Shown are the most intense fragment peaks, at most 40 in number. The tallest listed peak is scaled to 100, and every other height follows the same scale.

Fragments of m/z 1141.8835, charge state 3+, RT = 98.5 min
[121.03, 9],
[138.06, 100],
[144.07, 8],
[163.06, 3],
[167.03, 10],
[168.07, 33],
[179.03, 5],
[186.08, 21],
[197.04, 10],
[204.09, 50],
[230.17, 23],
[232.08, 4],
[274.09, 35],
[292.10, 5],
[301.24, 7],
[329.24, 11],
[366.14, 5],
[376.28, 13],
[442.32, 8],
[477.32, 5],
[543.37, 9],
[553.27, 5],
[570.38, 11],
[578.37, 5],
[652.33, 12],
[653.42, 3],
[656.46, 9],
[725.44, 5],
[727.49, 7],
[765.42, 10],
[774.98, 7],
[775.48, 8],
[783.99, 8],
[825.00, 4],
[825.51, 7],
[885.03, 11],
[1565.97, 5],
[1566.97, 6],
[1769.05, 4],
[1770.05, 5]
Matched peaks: HexNAc fragment oxonium (138.06), HexNAc fragment oxonium (144.07), HexNAc-2H2O oxonium (168.07), HexNAc-H2O oxonium (186.08), HexNAc oxonium (204.09), intact tag (230.17), a1 (301.24), b1 (329.24), HexHexNAc oxonium (366.14), y1 (376.28), b2 (442.32), y2 (477.32), b3 (543.37), y3 (578.37), b4 (656.46), y4 (725.44), b5 (727.49), Y1^2 (885.03), Y0 (1565.97), Y0 M+1 (1566.97), Y1 (1769.05), Y1 M+1 (1770.05)
Sequences that fit:
1. (tmt)-VLTLANFTTK(tmt) carrying about 1858 Da of N-glycan of unsettled composition [good]
Observed mass: 3422.629 Da

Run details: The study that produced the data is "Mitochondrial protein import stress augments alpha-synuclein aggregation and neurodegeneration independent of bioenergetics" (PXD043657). The sample was taken from Mus musculus. Experimental condition: material: spinal cord, Triton X-100 insoluble fraction; extract: 0.5% Triton X-100 insoluble fraction. For digestion, trypsin was used. Instrument | Orbitrap Fusion Lumos.